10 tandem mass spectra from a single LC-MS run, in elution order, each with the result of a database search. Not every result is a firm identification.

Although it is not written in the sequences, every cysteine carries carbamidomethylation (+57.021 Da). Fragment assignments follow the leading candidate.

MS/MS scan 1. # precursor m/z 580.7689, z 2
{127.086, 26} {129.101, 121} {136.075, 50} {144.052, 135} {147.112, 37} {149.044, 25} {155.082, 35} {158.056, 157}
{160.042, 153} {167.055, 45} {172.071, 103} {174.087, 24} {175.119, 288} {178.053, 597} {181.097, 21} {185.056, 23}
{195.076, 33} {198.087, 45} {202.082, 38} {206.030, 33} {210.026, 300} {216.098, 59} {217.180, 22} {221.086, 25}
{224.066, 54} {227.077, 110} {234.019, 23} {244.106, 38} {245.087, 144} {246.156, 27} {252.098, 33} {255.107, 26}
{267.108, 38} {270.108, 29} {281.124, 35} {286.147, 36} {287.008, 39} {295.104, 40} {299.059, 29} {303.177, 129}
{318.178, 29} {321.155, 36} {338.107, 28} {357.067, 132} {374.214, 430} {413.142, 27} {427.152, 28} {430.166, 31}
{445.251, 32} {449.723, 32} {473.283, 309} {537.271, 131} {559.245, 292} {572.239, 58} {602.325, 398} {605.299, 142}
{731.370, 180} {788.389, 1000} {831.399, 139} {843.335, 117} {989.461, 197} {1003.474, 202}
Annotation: 788.389 y7 | 374.214 y3 | 602.325 y5 | 473.283 y4 | 175.119 y1 | 1003.474 y9 | 731.370 y6 | 158.056 b1 | 245.087 b2 | 303.177 y2 | 227.077 b2-H2O | 216.098 internal SQ | 198.087 internal SQ-H2O | 286.147 y2-NH3 | 449.723 y8-H2O(2+) | 430.166 b4 | 413.142 b4-NH3
Candidate: (carb)-NSQGEEVAQR
ID confidence: 90%
Could also be: nothing close
Mass error: +1.3 ppm
Intensity explained: 50%
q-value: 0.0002
Stretches of unproven order: none

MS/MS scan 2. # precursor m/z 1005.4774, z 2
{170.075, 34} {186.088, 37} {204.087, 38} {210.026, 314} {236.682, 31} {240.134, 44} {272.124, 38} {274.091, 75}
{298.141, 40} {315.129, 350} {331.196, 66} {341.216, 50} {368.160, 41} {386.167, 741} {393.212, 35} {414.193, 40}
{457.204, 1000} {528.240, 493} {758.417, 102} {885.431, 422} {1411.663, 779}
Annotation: 457.204 b5 | 1411.663 y15 | 386.167 b4 | 528.240 b6 | 885.431 y9 | 315.129 b3 | 331.196 y3 | 240.134 internal AAP | 368.160 b4-H2O | 298.141 internal PAE | 272.124 internal AEA | 186.088 b2
Candidate: (carb)-AAEAAAAPAESAAPAAGEEPSK
ID confidence: 40%
Could also be: nothing close

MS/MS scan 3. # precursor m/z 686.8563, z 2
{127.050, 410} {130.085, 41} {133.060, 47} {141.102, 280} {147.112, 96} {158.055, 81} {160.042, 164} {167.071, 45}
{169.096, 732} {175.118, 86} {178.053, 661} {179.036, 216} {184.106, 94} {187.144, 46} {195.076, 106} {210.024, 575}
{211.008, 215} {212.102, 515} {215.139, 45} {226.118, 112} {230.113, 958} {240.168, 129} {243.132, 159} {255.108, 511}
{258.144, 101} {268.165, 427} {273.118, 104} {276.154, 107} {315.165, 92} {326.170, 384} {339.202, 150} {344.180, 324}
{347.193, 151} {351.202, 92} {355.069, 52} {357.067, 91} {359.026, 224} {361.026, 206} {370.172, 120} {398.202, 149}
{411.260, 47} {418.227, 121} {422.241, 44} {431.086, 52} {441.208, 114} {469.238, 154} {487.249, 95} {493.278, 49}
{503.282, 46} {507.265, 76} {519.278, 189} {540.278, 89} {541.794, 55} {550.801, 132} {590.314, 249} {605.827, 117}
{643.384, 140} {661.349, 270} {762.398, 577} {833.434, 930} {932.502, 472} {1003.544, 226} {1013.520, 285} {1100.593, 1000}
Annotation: 1100.593 y12 | 833.434 y9 | 762.398 y8 | 255.108 b2-H2O | 932.502 y10 | 268.165 internal PAV | 661.349 y7 | 590.314 y6 | 1003.544 y11 | 519.278 y5 | 347.193 y3 | 339.202 internal PAVA | 550.801 y12(2+) | 418.227 y4 | 370.172 b3 | 605.827 y13-H2O(2+) | 441.208 b4 | 276.154 y2 | 273.118 b2 | 258.144 y2-H2O | 147.112 y1 | 315.165 internal ATAA | 540.278 b5 | 541.794 y12-H2O(2+) | 130.085 y1-NH3
Candidate: (carb)-TQPAVATAATAAEK
ID confidence: 90%
Could also be: nothing close
Mass error: -1.0 ppm
Intensity explained: 44%
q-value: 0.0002
Stretches of unproven order: T1-Q2

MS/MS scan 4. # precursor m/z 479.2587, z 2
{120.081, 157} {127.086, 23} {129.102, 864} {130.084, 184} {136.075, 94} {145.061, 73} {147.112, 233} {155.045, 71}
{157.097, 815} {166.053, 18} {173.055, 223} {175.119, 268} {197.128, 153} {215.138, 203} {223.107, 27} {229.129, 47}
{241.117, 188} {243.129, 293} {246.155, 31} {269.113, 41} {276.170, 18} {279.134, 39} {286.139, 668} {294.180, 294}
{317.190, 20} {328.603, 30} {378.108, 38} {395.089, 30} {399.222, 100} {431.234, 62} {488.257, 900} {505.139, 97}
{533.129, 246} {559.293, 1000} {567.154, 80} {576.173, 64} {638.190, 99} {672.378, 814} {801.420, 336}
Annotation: 559.293 y4 | 129.102 y1-H2O | 672.378 y5 | 286.139 b2 | 294.180 y2 | 147.112 y1 | 173.055 b1 | 130.084 y1-NH3 | 120.081 immonium F | 399.222 b3 | 145.061 a1 | 431.234 y3 | 276.170 y2-H2O
Candidate: (carb)-EIIQHFK
ID confidence: 90%
Could also be: nothing close
Mass error: -5.3 ppm
Intensity explained: 52%
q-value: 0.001
Stretches of unproven order: none

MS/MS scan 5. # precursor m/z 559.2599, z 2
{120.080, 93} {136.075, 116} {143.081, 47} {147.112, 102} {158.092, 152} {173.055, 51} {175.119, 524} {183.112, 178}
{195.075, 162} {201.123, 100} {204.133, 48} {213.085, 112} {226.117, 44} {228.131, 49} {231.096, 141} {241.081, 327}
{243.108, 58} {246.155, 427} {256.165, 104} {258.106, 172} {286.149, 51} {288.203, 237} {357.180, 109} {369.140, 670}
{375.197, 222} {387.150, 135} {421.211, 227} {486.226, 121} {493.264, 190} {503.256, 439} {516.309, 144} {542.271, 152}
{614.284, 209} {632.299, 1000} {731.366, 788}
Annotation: 632.299 y5 | 369.140 internal EEQ-H2O | 175.119 y1 | 503.256 y4 | 246.155 y2 | 375.197 y3 | 614.284 y5-H2O | 258.106 internal EQ | 158.092 y1-NH3 | 387.150 internal EEQ | 357.180 b3 | 228.131 b2
Candidate: (carb)-ALEEEQEAR
ID confidence: 90%
Could also be: nothing close
Mass error: +0.5 ppm
Intensity explained: 53%
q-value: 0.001
Stretches of unproven order: A1-L2

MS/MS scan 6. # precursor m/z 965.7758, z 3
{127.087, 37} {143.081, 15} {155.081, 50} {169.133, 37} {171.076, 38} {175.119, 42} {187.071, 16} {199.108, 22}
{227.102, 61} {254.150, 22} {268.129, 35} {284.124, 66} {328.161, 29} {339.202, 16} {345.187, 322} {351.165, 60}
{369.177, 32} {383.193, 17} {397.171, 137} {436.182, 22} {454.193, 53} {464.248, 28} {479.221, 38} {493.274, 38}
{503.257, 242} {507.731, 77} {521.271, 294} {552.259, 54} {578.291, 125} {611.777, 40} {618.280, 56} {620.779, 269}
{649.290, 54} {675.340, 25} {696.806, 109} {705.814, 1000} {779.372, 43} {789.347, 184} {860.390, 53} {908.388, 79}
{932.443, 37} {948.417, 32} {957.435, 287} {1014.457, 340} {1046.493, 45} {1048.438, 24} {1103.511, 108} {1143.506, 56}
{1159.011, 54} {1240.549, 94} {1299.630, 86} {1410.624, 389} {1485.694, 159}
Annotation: 705.814 y15(2+) | 1410.624 y15 | 1014.457 y11 | 345.187 y3 | 521.271 b6 | 957.435 y10 | 620.779 y13(2+) | 503.257 y5 | 789.347 y8 | 1485.694 b17 | 397.171 internal EP(ox)GP | 578.291 b7 | 696.806 y15-H2O(2+) | 1103.511 b13 | 1240.549 y13 | 1299.630 b15 | 507.731 y11(2+) | 284.124 internal GPE | 227.102 internal PE | 618.280 y6 | 1143.506 y12 | 649.290 y14(2+) | 454.193 internal P(ox)GPEG | 860.390 y9 | 155.081 b2 | 1046.493 b12 | 175.119 y1 | 611.777 y13-H2O(2+) | 171.076 internal P(ox)G | 479.221 y10(2+) | 493.274 a6 | 932.443 b11 | 127.087 a2 | 268.129 b3 | 328.161 y3-NH3 | 464.248 internal PP(ox)GPV | 675.340 b8 | 199.108 internal PE-CO | 254.150 internal GPV | 383.193 internal PVGE | 187.071 internal GE | 143.081 internal P(ox)G-CO
Candidate: GPP(ox)GPVGPP(ox)GSNGPVGEP(ox)GPEGPAGNDGTP(ox)GR
ID confidence: 70%
Could also be: nothing close

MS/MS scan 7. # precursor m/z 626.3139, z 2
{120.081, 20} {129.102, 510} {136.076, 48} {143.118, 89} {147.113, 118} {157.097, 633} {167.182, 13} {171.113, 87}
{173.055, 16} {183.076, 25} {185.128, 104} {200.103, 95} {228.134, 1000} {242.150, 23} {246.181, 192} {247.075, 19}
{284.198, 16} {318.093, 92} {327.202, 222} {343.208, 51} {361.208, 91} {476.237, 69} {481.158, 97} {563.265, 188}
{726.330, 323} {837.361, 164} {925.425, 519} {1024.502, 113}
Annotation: 228.134 b2 | 157.097 b1 | 925.425 y8 | 129.102 a1 | 726.330 y6 | 327.202 b3 | 246.181 y2 | 563.265 y5 | 837.361 y7-NH3 | 147.113 y1 | 1024.502 y9 | 481.158 internal YSDD | 200.103 internal AQ | 318.093 internal SDD | 361.208 y3 | 143.118 internal AV-CO | 171.113 internal AV | 476.237 y4 | 136.076 immonium Y | 242.150 internal AVA
Candidate: (carb)-IAVAQYSDDVK
ID confidence: 90%
Could also be: nothing close
Mass error: -0.8 ppm
Intensity explained: 95%
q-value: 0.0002
Stretches of unproven order: A4-Q5

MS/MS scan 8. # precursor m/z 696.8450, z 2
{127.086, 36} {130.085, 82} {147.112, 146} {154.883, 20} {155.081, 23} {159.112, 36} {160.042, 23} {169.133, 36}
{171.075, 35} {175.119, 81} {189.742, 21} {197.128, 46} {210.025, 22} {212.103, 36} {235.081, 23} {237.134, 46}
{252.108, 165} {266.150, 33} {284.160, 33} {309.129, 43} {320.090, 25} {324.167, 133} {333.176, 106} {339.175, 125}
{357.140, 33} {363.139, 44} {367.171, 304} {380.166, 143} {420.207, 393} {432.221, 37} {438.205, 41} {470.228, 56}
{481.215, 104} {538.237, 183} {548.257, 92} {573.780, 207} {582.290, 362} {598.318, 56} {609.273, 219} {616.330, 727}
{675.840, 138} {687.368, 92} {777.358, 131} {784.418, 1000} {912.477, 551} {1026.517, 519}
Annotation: 784.418 y8 | 616.330 y6 | 912.477 y10 | 1026.517 y11 | 420.207 y4 | 582.290 y12(2+) | 367.171 b3 | 609.273 b6 | 573.780 y12-NH3(2+) | 538.237 b5 | 252.108 internal HN | 147.112 y1 | 380.166 internal HNGA | 777.358 b8 | 339.175 a3 | 333.176 y3 | 481.215 b4 | 687.368 y7 | 130.085 y1-NH3 | 598.318 y6-H2O | 237.134 internal VH | 197.128 internal PV | 309.129 internal HNG | 169.133 internal PV-CO | 212.103 b2-H2O | 266.150 internal PAP | 284.160 internal PVS
Candidate: (carb)-SVHNGAPAPVSGEK
ID confidence: 80%
Could also be: nothing close

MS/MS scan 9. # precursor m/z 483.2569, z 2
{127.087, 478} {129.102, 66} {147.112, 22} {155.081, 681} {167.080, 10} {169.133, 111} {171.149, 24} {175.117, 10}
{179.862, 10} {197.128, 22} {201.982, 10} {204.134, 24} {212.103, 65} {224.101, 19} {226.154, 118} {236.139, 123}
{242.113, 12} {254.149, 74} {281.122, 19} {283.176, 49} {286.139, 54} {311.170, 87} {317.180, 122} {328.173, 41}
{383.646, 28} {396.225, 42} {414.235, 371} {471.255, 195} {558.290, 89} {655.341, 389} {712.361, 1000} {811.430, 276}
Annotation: 712.361 y8 | 155.081 b2 | 127.087 a2 | 655.341 y7 | 414.235 y4 | 811.430 y9 | 471.255 y5 | 236.139 b3-H2O | 317.180 y3 | 226.154 a3 | 169.133 internal PV-CO | 558.290 y6 | 311.170 b4 | 254.149 b3 | 129.102 y1-H2O | 283.176 a4 | 396.225 y4-H2O | 328.173 y7(2+) | 204.134 y2 | 197.128 internal PV | 147.112 y1 | 224.101 internal GPS-H2O | 242.113 internal GPS
Candidate: GPVGPSGPP(ox)GK
ID confidence: 75%
Could also be: nothing close

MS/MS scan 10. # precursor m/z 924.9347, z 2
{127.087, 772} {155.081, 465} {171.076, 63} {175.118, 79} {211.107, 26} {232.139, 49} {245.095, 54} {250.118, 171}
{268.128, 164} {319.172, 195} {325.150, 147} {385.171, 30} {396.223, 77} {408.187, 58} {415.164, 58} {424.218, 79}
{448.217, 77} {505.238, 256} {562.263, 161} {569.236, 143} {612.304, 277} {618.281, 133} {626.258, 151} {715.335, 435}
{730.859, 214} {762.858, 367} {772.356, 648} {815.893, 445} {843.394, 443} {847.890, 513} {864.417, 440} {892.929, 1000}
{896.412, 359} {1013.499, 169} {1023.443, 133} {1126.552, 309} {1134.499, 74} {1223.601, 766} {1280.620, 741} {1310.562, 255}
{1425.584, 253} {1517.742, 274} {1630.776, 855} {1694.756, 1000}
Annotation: 892.929 p-CH4SO(2+) | 1630.776 y18-CH4SO | 127.087 a2 | 1223.601 y13 | 1280.620 y14 | 772.356 y8 | 847.890 y18(2+) | 155.081 b2 | 815.893 y18-CH4SO(2+) | 843.394 y9 | 864.417 y19-CH4SO(2+) | 715.335 y7 | 762.858 y16(2+) | 896.412 y19(2+) | 1126.552 y12 | 612.304 y13(2+) | 505.238 y5 | 730.859 y16-CH4SO(2+) | 319.172 y3 | 250.118 b3-H2O | 1013.499 y11 | 268.128 b3 | 562.263 b7-CH4SO | 626.258 b7 | 325.150 b4 | 569.236 b6 | 618.281 y6 | 175.118 y1 | 448.217 y4 | 171.076 internal P(ox)G | 415.164 internal P(ox)GPM(ox) | 245.095 internal PM(ox) | 232.139 y2 | 211.107 internal PP(ox)
Candidate: GPP(ox)GPM(ox)GPP(ox)GLAGPP(ox)GESGR
ID confidence: 50%
Could also be: GPP(ox)GP(ox)MGPP(ox)GLAGPP(ox)GESGR - 35%
Too few site-determining ions to place the modification firmly.

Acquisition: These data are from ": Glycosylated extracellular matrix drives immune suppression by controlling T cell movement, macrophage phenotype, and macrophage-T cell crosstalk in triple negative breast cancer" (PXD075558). Source species: Homo sapiens. Peptides were produced with trypsin as the protease. Spectra were acquired on Q Exactive.